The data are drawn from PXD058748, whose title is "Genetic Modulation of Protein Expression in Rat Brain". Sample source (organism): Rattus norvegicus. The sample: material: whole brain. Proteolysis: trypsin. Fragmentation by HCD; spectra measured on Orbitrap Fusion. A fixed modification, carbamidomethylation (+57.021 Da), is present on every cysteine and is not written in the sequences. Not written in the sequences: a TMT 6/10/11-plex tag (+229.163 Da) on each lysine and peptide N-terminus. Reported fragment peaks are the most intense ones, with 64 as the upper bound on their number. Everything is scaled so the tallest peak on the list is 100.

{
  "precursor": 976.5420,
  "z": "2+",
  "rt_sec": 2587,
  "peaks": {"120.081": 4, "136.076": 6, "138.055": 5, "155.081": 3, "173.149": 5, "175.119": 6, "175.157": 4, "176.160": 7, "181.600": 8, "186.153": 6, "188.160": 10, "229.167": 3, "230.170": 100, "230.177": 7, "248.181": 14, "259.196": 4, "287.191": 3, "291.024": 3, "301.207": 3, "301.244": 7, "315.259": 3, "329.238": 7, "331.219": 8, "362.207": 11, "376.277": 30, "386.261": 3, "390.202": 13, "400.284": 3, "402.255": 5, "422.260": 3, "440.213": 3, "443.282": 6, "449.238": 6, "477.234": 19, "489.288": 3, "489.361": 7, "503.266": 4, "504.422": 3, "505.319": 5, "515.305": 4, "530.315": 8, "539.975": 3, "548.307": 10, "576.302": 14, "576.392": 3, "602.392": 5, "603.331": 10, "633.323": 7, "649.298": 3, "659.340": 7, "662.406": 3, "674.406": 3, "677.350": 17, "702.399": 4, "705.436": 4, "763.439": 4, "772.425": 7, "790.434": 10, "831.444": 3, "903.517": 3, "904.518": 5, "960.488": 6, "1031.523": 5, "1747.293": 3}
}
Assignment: CSVTLLNETESLK (firm, 99%)
Mods: only the fixed ones; Calculated mass: 1951.0702 Da; Precursor mass error: -0.4 ppm; Bond coverage: 10 of 12; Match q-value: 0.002; Species: Rattus norvegicus; Residues the ladder does not order: N7-T9
Labelled peaks: 230.170 is tag ion, 362.207 is a1, 376.277 is y1, 390.202 is b1, 449.238 is a2, 477.234 is b2, 489.361 is y2, 548.307 is a3, 576.302 is b3, 576.392 is y3, 659.340 is b4-H2O, 677.350 is b4, 705.436 is y4, 772.425 is b5-H2O, 790.434 is b5, 903.517 is b6